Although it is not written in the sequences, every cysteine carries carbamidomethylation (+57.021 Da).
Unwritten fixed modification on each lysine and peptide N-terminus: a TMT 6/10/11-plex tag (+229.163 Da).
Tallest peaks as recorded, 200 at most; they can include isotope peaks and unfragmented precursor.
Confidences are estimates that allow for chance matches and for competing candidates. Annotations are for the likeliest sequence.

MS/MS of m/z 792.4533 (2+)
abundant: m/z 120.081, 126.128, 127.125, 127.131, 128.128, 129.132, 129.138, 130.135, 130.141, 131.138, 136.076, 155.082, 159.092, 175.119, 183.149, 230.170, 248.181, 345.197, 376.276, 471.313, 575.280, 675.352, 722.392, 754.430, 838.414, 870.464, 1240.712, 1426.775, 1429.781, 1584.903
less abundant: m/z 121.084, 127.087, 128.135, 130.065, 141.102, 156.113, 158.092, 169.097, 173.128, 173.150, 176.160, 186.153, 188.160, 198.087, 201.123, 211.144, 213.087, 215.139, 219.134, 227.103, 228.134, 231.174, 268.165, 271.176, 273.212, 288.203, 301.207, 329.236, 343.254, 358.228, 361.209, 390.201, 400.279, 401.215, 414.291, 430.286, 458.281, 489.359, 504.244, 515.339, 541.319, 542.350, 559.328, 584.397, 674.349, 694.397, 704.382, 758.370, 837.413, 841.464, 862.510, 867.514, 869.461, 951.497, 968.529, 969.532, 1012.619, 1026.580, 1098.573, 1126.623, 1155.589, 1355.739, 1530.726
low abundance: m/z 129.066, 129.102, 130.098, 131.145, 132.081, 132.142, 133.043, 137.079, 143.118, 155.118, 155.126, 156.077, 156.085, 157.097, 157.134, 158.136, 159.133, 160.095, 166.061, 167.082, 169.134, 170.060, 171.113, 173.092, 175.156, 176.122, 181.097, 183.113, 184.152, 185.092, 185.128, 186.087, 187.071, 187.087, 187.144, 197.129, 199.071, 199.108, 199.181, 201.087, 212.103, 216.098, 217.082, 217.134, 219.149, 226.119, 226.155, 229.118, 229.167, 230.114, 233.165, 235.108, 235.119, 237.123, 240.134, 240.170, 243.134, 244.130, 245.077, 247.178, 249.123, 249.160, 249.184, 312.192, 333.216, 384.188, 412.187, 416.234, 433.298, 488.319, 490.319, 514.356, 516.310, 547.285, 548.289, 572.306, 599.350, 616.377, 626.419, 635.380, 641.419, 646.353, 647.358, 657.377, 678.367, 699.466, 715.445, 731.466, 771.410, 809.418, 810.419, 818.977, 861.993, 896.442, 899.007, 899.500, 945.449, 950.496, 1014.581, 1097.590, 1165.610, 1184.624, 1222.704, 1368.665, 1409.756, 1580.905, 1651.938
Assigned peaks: {"175.119": "y1", "288.203": "y2", "488.319": "y4", "616.377": "y5", "715.445": "y6", "358.228": "y6++", "862.510": "y7", "1126.623": "y9", "345.197": "b1", "458.281": "b2", "559.328": "b3", "722.392": "b4", "869.461": "b5", "968.529": "b6", "158.092": "y1-NH3", "271.176": "y2-NH3", "599.350": "y5-NH3", "541.319": "b3-H2O", "704.382": "b4-H2O", "1165.610": "b8-H2O", "430.286": "a2", "694.397": "a4", "841.464": "a5", "412.187": "int. TYF", "120.081": "immonium F", "136.076": "immonium Y", "230.170": "intact tag", "126.128": "reporter", "127.125": "reporter", "127.131": "reporter", "128.128": "reporter", "128.135": "reporter", "129.132": "reporter", "129.138": "reporter", "130.135": "reporter", "130.141": "reporter", "131.138": "reporter", "131.145": "reporter", "121.084": "immonium F iso1", "132.142": "reporter iso1", "137.079": "immonium Y iso1", "176.122": "y1 iso1", "231.174": "intact tag iso1"}
Proposed peptide: DITYFVQSLLR
ID confidence: almost certain
Bonds covered: 9 of 10
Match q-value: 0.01
Measured neutral mass: 1582.892 Da

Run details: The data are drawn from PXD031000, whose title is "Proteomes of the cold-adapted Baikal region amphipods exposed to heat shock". Sample details: organism: Eulimnogammarus cyaneus; material: whole body; mixed conditions: heat shock (24.6 °C, 24 h), control 6 °C before and after exposition, pooled reference. Protein digestion was performed with trypsin. Instrument = Q Exactive. The peak lists were processed by MaxQuant, which moves fragments of known charge to their 1+ m/z.